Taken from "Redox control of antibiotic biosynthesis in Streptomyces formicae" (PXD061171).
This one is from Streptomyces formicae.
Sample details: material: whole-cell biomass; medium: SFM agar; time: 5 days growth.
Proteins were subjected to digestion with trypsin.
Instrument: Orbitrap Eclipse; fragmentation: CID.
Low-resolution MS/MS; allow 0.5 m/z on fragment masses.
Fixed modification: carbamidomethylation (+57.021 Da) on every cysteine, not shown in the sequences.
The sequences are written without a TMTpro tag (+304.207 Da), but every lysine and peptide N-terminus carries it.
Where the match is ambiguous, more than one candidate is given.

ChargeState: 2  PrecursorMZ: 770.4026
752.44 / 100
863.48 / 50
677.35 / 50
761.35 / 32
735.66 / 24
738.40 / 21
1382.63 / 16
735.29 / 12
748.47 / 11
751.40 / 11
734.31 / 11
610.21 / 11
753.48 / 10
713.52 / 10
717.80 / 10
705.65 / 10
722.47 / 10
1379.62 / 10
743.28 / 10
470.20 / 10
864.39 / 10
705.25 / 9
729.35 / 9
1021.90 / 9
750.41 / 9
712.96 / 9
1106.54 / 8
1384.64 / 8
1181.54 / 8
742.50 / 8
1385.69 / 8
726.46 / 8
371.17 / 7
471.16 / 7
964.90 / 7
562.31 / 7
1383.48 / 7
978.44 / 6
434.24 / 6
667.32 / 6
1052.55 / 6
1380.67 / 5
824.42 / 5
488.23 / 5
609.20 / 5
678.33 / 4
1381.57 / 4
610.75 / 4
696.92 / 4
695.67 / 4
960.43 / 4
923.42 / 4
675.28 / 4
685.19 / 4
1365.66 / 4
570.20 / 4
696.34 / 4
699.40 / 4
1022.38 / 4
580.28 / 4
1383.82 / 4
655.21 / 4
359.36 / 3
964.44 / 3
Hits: {"EQDFVEEIAR": "99%"}
Share of listed intensity explained: 33% | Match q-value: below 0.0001 | Protein: Quinone oxidoreductase (KY5_4126, A0A291QCE0) | Measured neutral mass: 1538.791 Da | Order not fixed by the main ion series: I8-A9
Fragment ions:
- 863.48: y7
- 677.35: b3
- 761.35: precursor-H2O^2
- 470.20: y4-H2O
- 864.39: y7+i
- 1106.54: y9
- 1181.54: b7
- 562.31: b2
- 978.44: y8
- 434.24: b1
- 1052.55: b6
- 824.42: b4
- 488.23: y4
- 678.33: b3+i
- 960.43: y8-H2O
- 923.42: b5
- 1365.66: b9
- 699.40: y6-NH3
- 359.36: y3